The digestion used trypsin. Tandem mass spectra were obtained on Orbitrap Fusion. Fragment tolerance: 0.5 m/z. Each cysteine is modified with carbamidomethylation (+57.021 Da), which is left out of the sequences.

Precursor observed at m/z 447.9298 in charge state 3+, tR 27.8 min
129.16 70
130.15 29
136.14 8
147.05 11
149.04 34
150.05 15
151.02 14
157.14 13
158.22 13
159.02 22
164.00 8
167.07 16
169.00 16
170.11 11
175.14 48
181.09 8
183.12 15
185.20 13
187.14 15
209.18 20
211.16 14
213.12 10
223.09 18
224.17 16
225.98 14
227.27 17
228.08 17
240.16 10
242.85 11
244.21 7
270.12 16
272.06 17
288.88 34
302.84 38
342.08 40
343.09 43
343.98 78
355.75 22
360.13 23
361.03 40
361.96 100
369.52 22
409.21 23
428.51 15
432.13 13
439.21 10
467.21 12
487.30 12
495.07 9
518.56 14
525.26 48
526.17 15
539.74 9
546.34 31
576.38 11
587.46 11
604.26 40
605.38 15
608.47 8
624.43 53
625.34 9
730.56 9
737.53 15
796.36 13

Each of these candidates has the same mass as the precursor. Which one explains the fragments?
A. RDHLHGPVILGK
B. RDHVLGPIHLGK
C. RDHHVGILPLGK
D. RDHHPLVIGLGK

D (RDHHPLVIGLGK).

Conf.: 0.95
Peak annotations: {"y1+": 147.05, "y5+": 487.30, "b2+": 272.06, "b3+": 409.21, "b4+": 546.34, "b7++": 428.51, "y2-NH3+": 187.14, "a1+ or y1-H2O+": 129.16}